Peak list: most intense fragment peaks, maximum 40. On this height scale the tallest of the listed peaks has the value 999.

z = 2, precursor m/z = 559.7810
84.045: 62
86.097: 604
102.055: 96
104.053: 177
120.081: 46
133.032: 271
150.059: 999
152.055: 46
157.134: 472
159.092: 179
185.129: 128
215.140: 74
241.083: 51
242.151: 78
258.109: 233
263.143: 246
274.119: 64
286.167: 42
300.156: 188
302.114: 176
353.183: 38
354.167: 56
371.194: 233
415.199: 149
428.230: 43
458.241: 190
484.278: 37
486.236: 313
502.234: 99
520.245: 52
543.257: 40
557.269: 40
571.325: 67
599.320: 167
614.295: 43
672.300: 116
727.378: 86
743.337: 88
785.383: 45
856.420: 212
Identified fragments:
m/z 150.059: y1 +M
m/z 263.143: y2 +L
m/z 520.245: y4 +QE
m/z 185.129: b2 +AI
m/z 300.156: b3 +D
m/z 486.236: b4 +W
m/z 599.320: b5 +I
m/z 727.378: b6 +Q
m/z 856.420: b7 +E
m/z 502.234: y4-H2O
m/z 157.134: a2
m/z 458.241: a4
m/z 571.325: a5
m/z 242.151: IQ internal
m/z 258.109: QE internal
m/z 274.119: DW-CO internal
m/z 302.114: DW internal
m/z 353.183: IQE-H2O internal
m/z 371.194: IQE internal
m/z 415.199: IDW internal
m/z 428.230: WIQ internal
m/z 484.278: IQEL internal
m/z 543.257: DWIQ internal
m/z 557.269: WIQE internal
m/z 84.045: imm(E-H2O)
m/z 86.097: imm(L/I)
m/z 102.055: imm(E)
m/z 104.053: imm(M)
m/z 159.092: imm(W)
Proposed sequence: AIDWIQELM, almost certain, 99%
Formula: C51H79N11O15S; Monoisotopic mass: 1117.5478 Da; Bonds covered: 7 of 8; Measured neutral mass: 1117.547 Da; Order not shown by the fragments: A1-I2

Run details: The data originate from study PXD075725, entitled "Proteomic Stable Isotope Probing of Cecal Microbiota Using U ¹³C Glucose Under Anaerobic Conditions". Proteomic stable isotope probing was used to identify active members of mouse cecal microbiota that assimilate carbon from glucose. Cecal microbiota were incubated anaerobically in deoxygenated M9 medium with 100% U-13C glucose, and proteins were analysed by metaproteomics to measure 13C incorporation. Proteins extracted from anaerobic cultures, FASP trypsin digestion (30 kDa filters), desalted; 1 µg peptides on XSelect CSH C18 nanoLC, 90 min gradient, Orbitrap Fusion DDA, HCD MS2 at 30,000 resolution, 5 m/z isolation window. Experimental condition: organism: mouse cecal microbiota; treatment: 100% U-13C glucose labelling; medium: deoxygenated M9 medium with 0.3 g/L sodium thioglycolate; setting: anaerobic incubation. The proteins underwent trypsin digestion. Fragmentation was carried out by HCD, with Orbitrap Fusion Lumos as the instrument.